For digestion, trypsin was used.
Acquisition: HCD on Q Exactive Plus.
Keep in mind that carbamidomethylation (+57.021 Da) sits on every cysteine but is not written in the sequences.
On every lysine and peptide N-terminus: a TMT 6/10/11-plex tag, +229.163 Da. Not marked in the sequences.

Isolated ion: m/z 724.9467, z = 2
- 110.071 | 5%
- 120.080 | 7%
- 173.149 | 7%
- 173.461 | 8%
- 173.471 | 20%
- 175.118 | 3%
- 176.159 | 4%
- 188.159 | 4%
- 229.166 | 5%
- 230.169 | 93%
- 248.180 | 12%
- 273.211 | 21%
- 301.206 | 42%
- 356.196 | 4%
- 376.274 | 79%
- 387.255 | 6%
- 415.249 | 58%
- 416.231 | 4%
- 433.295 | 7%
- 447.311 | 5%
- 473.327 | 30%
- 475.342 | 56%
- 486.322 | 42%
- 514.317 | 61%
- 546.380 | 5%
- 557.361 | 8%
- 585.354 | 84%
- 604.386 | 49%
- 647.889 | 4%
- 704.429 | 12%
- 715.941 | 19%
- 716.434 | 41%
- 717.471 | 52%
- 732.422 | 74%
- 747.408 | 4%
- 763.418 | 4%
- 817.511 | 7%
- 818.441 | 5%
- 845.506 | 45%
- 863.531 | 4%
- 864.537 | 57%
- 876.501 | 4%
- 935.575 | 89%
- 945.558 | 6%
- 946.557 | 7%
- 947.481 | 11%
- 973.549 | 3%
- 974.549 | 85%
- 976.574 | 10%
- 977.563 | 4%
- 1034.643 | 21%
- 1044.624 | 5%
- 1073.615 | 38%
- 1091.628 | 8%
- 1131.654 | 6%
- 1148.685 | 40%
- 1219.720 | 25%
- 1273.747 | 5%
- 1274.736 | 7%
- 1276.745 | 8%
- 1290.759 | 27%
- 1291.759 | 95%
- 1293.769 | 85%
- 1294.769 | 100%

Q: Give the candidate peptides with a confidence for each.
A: ANVAFLEVK (firm)

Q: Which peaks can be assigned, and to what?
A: F immonium at 120.080; whole tag at 230.169; a1 at 273.211; b1 at 301.206; y1 at 376.274; a2 at 387.255; b2 at 415.249; y2 at 475.342; a3 at 486.322; b3 at 514.317; a4 at 557.361; b4 at 585.354; y3 at 604.386; a5 at 704.429; prec-H2O++ at 715.941; prec-NH3++ at 716.434; y4 at 717.471; b5 at 732.422; a6 at 817.511; b6 at 845.506; y5 at 864.537; y6 at 935.575; a7 at 946.557; b7 at 974.549; y7 at 1034.643; b8 at 1073.615; y8-NH3 at 1131.654; y8 at 1148.685

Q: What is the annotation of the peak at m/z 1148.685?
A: At m/z 1148.685 the ion is y8, which denotes the last 8 residues (NVAFLEVK), charge 1+.

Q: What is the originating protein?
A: Uncharacterized protein (CTHT_0024800, G0S5M5, Chaetomium thermophilum), residues 169 to 177.